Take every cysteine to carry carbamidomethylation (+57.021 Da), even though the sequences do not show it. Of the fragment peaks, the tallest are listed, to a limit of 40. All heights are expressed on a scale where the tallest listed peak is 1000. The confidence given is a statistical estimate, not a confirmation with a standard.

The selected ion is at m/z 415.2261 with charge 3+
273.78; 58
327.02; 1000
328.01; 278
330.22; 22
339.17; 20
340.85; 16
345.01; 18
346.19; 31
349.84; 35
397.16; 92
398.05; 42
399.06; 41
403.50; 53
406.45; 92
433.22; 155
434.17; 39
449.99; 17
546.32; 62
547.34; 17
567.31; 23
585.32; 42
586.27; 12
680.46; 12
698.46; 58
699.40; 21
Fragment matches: 346.19 -> y3; 433.22 -> y4; 546.32 -> y5; 273.78 -> y5++; 330.22 -> y6++; 585.32 -> b5; 698.46 -> b6; 349.84 -> b6++; 406.45 -> b7++; 567.31 -> b5-H2O; 397.16 -> b7-H2O++; 434.17 -> y4 isotope; 547.34 -> y5 isotope; 586.27 -> b5 isotope; 699.40 -> b6 isotope
What it could be:
1. ENIEVILSNGR [good]
Modifications: none
Formula: C52H90N16O19
Precursor error: -0.3 ppm
Matched intensity: 34%
Source protein: Transcription regulatory protein SNF12 (SNF12, P53628)
Neutral mass: 1242.656 Da
Order not fixed by the main ion series: E1-V5, N9-R11

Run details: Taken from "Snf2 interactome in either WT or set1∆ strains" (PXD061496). The sample under study is from Saccharomyces cerevisiae. Sample conditions: material: Snf2-GFP affinity purification; extract: GFP nanobody pull-down, in-gel trypsin digest. For digestion, trypsin was used. Instrument | Orbitrap Fusion. Fragments were measured at unit resolution, so match them within 0.5 m/z.